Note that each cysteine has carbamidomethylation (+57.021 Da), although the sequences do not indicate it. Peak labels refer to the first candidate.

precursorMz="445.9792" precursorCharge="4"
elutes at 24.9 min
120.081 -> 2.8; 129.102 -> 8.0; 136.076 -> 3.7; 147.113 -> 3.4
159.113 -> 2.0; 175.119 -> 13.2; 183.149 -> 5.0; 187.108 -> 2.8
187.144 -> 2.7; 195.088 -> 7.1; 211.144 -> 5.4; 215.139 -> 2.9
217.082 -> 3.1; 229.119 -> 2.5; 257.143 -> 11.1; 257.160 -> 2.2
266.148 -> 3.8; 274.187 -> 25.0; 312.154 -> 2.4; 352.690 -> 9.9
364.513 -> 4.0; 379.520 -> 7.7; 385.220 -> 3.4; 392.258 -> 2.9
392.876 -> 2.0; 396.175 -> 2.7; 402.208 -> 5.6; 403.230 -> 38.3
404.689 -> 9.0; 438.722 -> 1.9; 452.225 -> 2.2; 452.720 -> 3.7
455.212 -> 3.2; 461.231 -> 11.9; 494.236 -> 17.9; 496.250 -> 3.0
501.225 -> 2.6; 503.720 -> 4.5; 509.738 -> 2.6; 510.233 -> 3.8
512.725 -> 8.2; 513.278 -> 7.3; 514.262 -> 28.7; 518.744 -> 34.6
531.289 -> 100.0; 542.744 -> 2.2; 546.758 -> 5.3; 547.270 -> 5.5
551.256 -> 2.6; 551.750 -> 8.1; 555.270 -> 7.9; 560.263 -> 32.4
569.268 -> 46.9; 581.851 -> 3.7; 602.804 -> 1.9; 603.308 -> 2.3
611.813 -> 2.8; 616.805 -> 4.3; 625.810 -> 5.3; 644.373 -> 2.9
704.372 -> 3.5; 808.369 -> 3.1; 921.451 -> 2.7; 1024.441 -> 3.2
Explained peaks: 175.119: y(1) +R, 274.187: y(2) +V, 403.230: y(3) +E, 531.289: y(4) +Q, 266.148: y(4)²⁺, 644.373: y(5) +L, 195.088: b(2) +GH, 808.369: b(7), 404.689: b(7)²⁺, 921.451: b(8) +I, 461.231: b(8)²⁺, 518.744: b(9)²⁺ +D, 569.268: b(10)²⁺ +T, 625.810: b(11)²⁺ +L, 257.160: y(2)-NH3, 385.220: y(3)-H2O, 513.278: y(4)-H2O, 514.262: y(4)-NH3, 257.143: y(4)-H2O²⁺, 547.270: b(5)-H2O, 396.175: b(7)-NH3²⁺, 452.225: b(8)-H2O²⁺, 452.720: b(8)-NH3²⁺, 509.738: b(9)-H2O²⁺, 510.233: b(9)-NH3²⁺, 560.263: b(10)-H2O²⁺, 616.805: b(11)-H2O²⁺, 187.144: TL-CO internal, 215.139: TL internal, 217.082: DT internal, 229.119: ID internal
Possible peptides:
1) GHKNQNEIDTLQEVR, almost certain, 99%
Mods: none
Calculated mass: 1779.8864 Da
Mass error: +0.7 ppm
Share of listed intensity explained: 74%
Precursor neutral mass: 1779.888 Da

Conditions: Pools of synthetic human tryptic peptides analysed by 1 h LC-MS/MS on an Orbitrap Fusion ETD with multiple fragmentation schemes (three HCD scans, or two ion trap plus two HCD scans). Recorded for this sample: run type: standard. The fragments were produced by HCD. Origin: chemical peptide synthesis.